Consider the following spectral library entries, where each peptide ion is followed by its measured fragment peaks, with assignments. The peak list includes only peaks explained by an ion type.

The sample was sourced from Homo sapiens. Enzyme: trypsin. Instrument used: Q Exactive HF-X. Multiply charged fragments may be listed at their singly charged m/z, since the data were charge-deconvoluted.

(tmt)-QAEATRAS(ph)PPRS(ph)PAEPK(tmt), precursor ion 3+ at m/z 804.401
102.0551	6	immonium E
230.1710	100	tag ion
330.2346	12	a1
358.2298	24	b1
376.2768	23	y1
429.2676	9	b2
473.3299	85	y2
558.3104	11	b3
584.3625	11	y3-H2O
629.3476	6	b4
752.4521	7	y5-H2O
770.4637	45	y5
886.4969	12	b6
1026.5566	71	b8-H3PO4
1189.6921	50	y9-H3PO4
1287.6693	14	y9
1376.7637	13	b11-H3PO4
How sure: almost certain, 98%

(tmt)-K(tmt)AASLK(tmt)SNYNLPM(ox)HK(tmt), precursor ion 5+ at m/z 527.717
110.0714	14	immonium H
136.0759	13	immonium Y
230.1706	40	tag ion
245.0959	3	internal PM(ox)
376.2762	30	y1
513.3354	39	y2
559.4337	2	a1
587.4286	3	b1
596.3729	15	y3-CH4SO
660.3710	3	y3
693.4255	23	y4-CH4SO
729.5027	3	b3
757.4243	8	y4
816.5355	5	b4
1286.8781	16	b6
1355.8982	3	b7-H2O
1373.9109	10	b7
1459.9604	7	a8
1469.9351	3	b8-H2O
1487.9532	58	b8
1623.0223	24	a9
1651.0166	33	b9
1737.0652	20	a10
1748.0385	4	b10-NH3
1765.0583	100	b10
1850.1495	6	a11
1878.1450	16	b11
How sure: almost certain, 99%

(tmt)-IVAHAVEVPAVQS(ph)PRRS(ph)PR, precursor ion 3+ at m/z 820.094
101.0710	6	immonium Q
102.0550	13	immonium E
110.0713	20	immonium H
112.0870	8	immonium R-NH3
175.1192	18	y1
230.1706	100	tag ion
272.1721	29	y2
298.1402	8	y4++
315.2598	16	a1
343.2547	25	b1
442.3233	19	b2
513.3604	22	b3
650.4194	34	b4
721.4567	40	b5
750.4488	7	y6-H3PO4
848.4263	6	y6
921.5745	4	a7
949.5681	44	b7
1048.6392	12	b8
How sure: almost certain, 99%

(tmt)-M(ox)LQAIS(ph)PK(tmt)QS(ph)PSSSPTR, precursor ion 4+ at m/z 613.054
101.0710	14	immonium Q
175.1192	17	y1
230.1706	100	tag ion
356.1934	13	y3-NH3
373.2199	20	y3
377.2059	38	b1
426.2917	10	b2-CH4SO
460.2517	14	y4
490.2904	27	b2
547.2842	29	y5
554.3506	28	b3-CH4SO
618.3491	43	b3
625.3873	18	b4-CH4SO
634.3160	25	y6
689.3864	27	b4
731.3691	38	y7
800.3907	16	y8-H3PO4
1285.7083	10	y10-H3PO4
1325.8062	11	b8-H3PO4
1382.7607	18	y11-H3PO4
How sure: almost certain, 99%